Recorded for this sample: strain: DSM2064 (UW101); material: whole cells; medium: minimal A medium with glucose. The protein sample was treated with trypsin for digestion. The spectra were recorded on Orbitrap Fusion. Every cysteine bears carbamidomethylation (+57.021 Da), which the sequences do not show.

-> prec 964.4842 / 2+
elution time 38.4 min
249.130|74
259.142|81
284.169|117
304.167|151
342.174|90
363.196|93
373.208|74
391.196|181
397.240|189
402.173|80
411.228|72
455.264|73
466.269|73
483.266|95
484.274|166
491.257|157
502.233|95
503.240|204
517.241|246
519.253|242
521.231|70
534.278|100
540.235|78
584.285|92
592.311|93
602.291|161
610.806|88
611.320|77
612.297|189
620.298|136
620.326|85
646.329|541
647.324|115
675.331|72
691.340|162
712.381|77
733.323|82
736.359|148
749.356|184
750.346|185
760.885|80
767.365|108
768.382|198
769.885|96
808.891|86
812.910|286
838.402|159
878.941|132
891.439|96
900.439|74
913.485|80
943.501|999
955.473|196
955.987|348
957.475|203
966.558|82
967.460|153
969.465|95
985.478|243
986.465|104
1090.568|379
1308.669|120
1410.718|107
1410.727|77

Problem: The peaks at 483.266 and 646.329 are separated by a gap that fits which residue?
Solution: A gap of 163.063 fits tyrosine (Y), residue mass 163.063.

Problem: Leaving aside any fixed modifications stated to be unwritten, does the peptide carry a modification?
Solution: No, none.

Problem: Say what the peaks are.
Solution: 483.266 is y4 | 646.329 is y5 | 943.501 is y8 | 1090.568 is y9 | 1308.669 is y11 | 812.910 is y14 2+ | 304.167 is b3 | 391.196 is b4 | 519.253 is b5 | 620.298 is b6 | 767.365 is b7 | 838.402 is b8 | 985.478 is b9 | 891.439 is b16 2+ | 760.885 is y13-NH3 2+ | 502.233 is b5-NH3 | 602.291 is b6-H2O | 749.356 is b7-H2O | 750.346 is b7-NH3 | 967.460 is b9-H2O | 491.257 is a5 | 592.311 is a6 | 957.475 is a9 | 955.473 is prec-H2O 2+ | 955.987 is prec-NH3 2+

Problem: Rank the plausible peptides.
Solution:
1. FGVSQTFAFPTVYAHQK (0.99)

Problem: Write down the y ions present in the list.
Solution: y4, y5, y8, y9, y11 and y14.

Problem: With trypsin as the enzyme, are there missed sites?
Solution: None present.